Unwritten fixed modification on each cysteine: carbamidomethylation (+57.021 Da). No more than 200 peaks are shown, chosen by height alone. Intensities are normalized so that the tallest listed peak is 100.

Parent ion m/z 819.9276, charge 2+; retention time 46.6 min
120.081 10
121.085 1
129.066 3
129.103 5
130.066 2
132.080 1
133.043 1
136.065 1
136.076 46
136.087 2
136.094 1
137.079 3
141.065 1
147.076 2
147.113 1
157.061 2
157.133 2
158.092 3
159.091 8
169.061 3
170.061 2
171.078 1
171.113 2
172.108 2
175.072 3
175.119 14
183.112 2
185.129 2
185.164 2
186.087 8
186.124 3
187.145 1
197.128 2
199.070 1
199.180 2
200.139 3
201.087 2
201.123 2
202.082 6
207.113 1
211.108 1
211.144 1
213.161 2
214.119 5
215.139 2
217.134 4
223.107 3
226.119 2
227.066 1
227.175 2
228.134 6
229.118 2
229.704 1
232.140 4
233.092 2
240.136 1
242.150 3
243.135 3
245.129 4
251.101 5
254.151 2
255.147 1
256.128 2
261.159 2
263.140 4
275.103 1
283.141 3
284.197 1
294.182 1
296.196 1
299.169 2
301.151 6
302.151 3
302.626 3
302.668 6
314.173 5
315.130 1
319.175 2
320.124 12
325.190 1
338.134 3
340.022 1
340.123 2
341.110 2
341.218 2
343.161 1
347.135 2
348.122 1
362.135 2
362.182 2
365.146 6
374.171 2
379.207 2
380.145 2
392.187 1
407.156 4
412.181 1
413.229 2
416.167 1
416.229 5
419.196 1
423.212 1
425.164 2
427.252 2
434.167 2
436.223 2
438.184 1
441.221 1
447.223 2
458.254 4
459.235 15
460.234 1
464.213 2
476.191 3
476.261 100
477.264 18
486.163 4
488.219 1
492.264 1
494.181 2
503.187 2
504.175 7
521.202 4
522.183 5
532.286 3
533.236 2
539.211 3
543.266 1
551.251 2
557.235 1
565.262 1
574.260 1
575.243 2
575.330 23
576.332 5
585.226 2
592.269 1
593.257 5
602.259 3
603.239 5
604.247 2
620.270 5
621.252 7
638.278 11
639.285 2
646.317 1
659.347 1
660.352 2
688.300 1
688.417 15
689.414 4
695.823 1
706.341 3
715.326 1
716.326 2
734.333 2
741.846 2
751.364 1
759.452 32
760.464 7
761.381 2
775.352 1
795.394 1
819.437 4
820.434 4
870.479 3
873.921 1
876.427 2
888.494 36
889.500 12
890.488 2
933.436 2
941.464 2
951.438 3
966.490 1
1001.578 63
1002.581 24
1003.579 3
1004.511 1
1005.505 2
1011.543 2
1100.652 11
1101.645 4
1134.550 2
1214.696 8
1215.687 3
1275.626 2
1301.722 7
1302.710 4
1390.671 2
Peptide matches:
#1 SSYSNVLEALVPFGR, firm
Backbone bonds with an ion: 13 of 14 | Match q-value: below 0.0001 | Species: Echinococcus multilocularis | Order not fixed by the main ion series: none
Fragment annotation:
y4	476.261
y9	1001.578
immonium Y	136.076
y8	888.494
y7	759.452
y9 M+1	1002.581
y5	575.330
y4 M+1	477.264
y6	688.417
y4-NH3	459.235
y1	175.119
b3-H2O	320.124
y8 M+1	889.500
y10	1100.652
b6	638.278
immonium F	120.081
y11	1214.696
y12	1301.722
b6-NH3	621.252
int(SN)	202.082
int(SNV)	301.151
int(YSN)	365.146
y5 M+1	576.332
int(LEA)	314.173
int(SY)	251.101
b5-NH3	522.183
b6-H2O	620.270
int(NV)	214.119
b5-H2O	521.202
int(PF-CO)	217.134
int(PF)	245.129
y6 M+1	689.414
y2	232.140
b4-H2O	407.156
y4-H2O	458.254
y9 M+2	1003.579
b2	175.072
y8-H2O	870.479
b9	951.438
int(LE)	243.135
b5	539.211
int(SNV-H2O)	283.141
int(NV-CO)	186.124
b3	338.134
immonium Y M+1	137.079
y1-NH3	158.092
int(PFG)	302.151
int(SY-CO)	223.107
int(SY-H2O)	233.092
int(YSNV)	464.213
int(LEAL)	427.252
b6 M+1	639.285
y3-NH3	362.182
int(VP)	197.128
int(AL-CO)	157.133
int(VL)	213.161
b9-H2O	933.436
b2-H2O	157.061
int(LE-CO)	215.139
b4	425.164
b7-NH3	734.333
int(YSN-H2O)	347.135
y3	379.207
int(AL)	185.129
a2	147.076
int(VL-CO)	185.164
int(EA)	201.087
int(ALV)	284.197
b7	751.364
y4-NH3 M+1	460.234
immonium F M+1	121.085

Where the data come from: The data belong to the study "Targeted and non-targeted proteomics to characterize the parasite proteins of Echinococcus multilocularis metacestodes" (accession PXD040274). Derived from Echinococcus multilocularis. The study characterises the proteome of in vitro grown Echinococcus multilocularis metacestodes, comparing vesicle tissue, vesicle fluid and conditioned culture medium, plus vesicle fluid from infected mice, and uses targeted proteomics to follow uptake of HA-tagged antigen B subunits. Conditions of this sample: material: metacestode vesicle tissue; method: nanoLC C18, Q Exactive, data-dependent label-free. Digestion protease: trypsin. Peptide fragmentation: HCD.